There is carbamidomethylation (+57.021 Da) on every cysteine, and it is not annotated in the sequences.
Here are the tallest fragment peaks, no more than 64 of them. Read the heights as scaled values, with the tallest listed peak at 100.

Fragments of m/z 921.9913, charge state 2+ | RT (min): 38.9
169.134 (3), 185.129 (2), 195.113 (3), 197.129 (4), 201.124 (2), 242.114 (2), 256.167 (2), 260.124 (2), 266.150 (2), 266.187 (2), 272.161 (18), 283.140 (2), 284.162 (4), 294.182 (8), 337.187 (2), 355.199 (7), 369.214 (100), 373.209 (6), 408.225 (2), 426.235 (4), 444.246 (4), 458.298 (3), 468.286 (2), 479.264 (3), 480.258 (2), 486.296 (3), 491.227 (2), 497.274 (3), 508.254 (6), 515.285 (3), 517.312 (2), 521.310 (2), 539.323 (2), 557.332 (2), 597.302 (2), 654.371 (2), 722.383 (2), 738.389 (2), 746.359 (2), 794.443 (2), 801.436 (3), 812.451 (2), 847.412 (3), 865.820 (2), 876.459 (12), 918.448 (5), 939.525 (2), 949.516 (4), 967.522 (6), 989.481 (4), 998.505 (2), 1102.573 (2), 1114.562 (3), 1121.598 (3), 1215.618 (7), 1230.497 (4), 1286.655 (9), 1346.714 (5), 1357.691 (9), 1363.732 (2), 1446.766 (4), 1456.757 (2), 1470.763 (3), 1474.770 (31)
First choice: LSTALAATTHPGPQQPPVG
Conf.: 99%
Mods: none; Molecular formula: C81H131N23O26; Precursor mass error: +2.4 ppm; Cleavages seen: 11 of 18; Protein: von Willebrand factor C and EGF domain-containing protein (VWCE, Q96DN2); Position in protein: 928-946; Protein's organism: Homo sapiens; Measured neutral mass: 1841.968 Da; Order not fixed by the main ion series: L1-S2, T3-A4, T9-H10, P11-G12, P13-Q14, P17-G19
Labelled peaks: int. PV-28 169.134, int. AL 185.129, int. PP 195.113, int. PV 197.129, b2 201.124, int. STA-18 242.114, int. ALA 256.167, int. STA 260.124, y3 272.161, int. GPQ 283.140, b3-18 284.162, int. PPV 294.182, b4-18 355.199, y4 369.214, b4 373.209, a5 458.298, b5-18 468.286, b5 486.296, y5 497.274, int. PGPQQ 508.254, b6-18 539.323, b6 557.332, y7 722.383, b9-18 812.451, y9 876.459, a10 939.525, b10-18 949.516, b10 967.522, y11 1114.562, b12 1121.598, y12 1215.618, y13 1286.655, b14 1346.714, y14 1357.691, a15 1446.766, b15-18 1456.757, y15 1470.763, b15 1474.770

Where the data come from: Organism of origin: Homo sapiens. The data were collected using HCD fragmentation.